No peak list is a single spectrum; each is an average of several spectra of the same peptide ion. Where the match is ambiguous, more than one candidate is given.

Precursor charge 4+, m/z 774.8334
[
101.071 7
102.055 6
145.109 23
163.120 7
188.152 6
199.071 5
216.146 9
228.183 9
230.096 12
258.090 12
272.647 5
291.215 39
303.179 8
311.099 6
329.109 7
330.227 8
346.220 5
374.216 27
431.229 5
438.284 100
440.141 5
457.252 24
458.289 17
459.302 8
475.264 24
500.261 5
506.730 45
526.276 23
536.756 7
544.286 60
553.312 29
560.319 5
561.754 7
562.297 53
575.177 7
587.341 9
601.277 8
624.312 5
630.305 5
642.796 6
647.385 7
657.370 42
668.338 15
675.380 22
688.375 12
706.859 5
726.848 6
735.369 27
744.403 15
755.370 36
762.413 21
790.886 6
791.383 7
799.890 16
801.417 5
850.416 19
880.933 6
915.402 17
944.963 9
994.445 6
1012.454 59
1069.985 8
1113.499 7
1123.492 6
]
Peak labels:
- y1 +K(+144.10), 291.22
- y2 +F, 438.28
- y3 +D, 553.31
- y4 +D, 668.34
- y5 +S, 755.37
- y6 +C(+57.02), 915.40
- y7 +P, 1012.45
- y7++, 506.73
- y9++ +K(+144.10)Q, 706.86
- y10++ +G, 735.37
- y11++ +E, 799.89
- y12++ +T, 850.42
- b1 +(+144.10)-A, 216.15
- b2 +S, 303.18
- b3 +A, 374.22
- b4 +T, 475.26
- b5 +S, 562.30
- b6 +L, 675.38
- b7 +S, 762.41
- y7-H2O, 994.45
- y8-NH3, 1123.49
- y8-H2O++, 561.75
- y11-H2O++, 790.89
- y11-NH3++, 791.38
- b4-H2O, 457.25
- b5-H2O, 544.29
- b6-H2O, 657.37
- b7-H2O, 744.40
- b8-H2O, 801.42
- a1, 188.15
- a3, 346.22
- a6, 647.39
- int(PC(+57.02)-CO), 230.10
- int(PC(+57.02)), 258.09
- int(GK(+144.10)), 330.23
- int(GK(+144.10)Q), 458.29
- int(TEGK(+144.10)), 560.32
- int(PC(+57.02)SDD), 575.18
- Imm-Q, 101.07
- Imm-E, 102.06
- cleaved tag, 145.11
First choice: (+144.10)-ASATSLSGS(+79.97)DS(+79.97)ETEGK(+144.10)QPC(+57.02)SDDFK(+144.10), leaning; (+144.10)-ASATSLS(+79.97)GS(+79.97)DSETEGK(+144.10)QPC(+57.02)SDDFK(+144.10), doubtful; (+144.10)-ASATSLS(+79.97)GSDS(+79.97)ETEGK(+144.10)QPC(+57.02)SDDFK(+144.10), doubtful
The fragments leave the site open.
Source protein: Cap-specific mRNA (nucleoside-2'-O-)-methyltransferase 1 (Cmtr1, Q9DBC3); Protein positions: 44-67; Protein's organism: Mus musculus

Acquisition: The biological source of the sample is Mus musculus. Precursors were fragmented using HCD.